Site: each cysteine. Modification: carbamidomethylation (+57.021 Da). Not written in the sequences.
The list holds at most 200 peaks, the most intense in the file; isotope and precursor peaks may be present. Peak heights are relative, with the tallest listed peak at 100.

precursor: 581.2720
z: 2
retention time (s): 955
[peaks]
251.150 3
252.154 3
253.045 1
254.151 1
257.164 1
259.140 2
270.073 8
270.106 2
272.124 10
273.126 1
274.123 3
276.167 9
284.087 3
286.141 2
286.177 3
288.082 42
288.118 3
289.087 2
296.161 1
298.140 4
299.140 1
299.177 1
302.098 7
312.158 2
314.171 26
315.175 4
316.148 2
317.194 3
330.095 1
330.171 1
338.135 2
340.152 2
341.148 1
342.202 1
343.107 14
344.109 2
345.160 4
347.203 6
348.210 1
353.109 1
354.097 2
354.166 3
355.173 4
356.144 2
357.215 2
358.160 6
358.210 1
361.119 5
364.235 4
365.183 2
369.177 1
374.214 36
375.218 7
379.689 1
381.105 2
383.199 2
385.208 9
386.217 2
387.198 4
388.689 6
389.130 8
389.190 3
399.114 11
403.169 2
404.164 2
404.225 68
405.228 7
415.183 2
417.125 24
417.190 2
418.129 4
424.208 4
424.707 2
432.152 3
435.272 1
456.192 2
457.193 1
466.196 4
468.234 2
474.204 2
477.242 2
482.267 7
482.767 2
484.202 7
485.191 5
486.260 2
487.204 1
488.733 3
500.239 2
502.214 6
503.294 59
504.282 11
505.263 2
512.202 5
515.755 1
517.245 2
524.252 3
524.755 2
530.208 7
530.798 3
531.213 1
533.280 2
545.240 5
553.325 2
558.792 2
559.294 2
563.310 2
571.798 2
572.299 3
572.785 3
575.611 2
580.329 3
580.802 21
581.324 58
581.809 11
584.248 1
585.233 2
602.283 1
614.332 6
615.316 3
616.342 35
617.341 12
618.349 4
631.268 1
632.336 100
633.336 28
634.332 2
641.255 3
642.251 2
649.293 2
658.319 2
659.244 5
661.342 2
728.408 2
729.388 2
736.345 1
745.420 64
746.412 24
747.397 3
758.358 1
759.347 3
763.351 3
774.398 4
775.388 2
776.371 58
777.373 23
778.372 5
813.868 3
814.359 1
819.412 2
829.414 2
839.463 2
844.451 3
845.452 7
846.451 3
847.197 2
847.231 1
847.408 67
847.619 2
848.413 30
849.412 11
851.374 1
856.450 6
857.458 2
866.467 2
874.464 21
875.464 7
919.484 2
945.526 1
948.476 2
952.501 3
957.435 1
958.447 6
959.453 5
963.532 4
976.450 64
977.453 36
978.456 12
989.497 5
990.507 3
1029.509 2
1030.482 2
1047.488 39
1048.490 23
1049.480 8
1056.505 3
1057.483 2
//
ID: DGDELEVGATR, probability 99%
Theoretical neutral mass: 1160.5309 Da
Matched intensity: 37%
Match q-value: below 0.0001
From protein: FHA domain protein (MXAN_2464, Q1D9I9)
Protein's organism: Myxococcus xanthus
Order taken from the database: D1-G2, T10-R11
Peak labels:
mz,ion
276.167,y2 +TR
347.203,y3 +A
404.225,y4 +G
503.294,y5 +V
632.336,y6 +E
745.420,y7 +L
874.464,y8 +E
989.497,y9 +D
288.082,b3 +DGD
417.125,b4 +E
530.208,b5 +L
659.244,b6 +E
259.140,y2-NH3
386.217,y4-H2O
387.198,y4-NH3
614.332,y6-H2O
856.450,y8-H2O
270.073,b3-H2O
399.114,b4-H2O
512.202,b5-H2O
389.130,a4
502.214,a5
284.087,GDE-H2O internal
286.141,EVG internal
302.098,GDE internal
340.152,DEL-H2O internal
342.202,LEV internal
358.160,DEL internal
415.183,GDEL internal
487.204,DELE internal
289.087,b3 iso1
405.228,y4 iso1
418.129,b4 iso1
531.213,b5 iso1
633.336,y6 iso1
857.458,y8-H2O iso1
875.464,y8 iso1
990.507,y9 iso1
Probably co-isolated: IAEACLEGAAR (2+), giving b3 314.171, y3 317.194, y4 374.214, b4 385.208, b5 545.240, y6 616.342, b6 658.319, y7 776.371, y8 847.408, y9 976.450, y10 1047.488

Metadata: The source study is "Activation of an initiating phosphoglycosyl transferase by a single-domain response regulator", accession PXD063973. Source organism: Myxococcus xanthus DK 1622. Sample conditions: strain: DK1622 background; material: cells. Protease used: trypsin. Spectra were recorded on Orbitrap Exploris 480 using HCD fragmentation.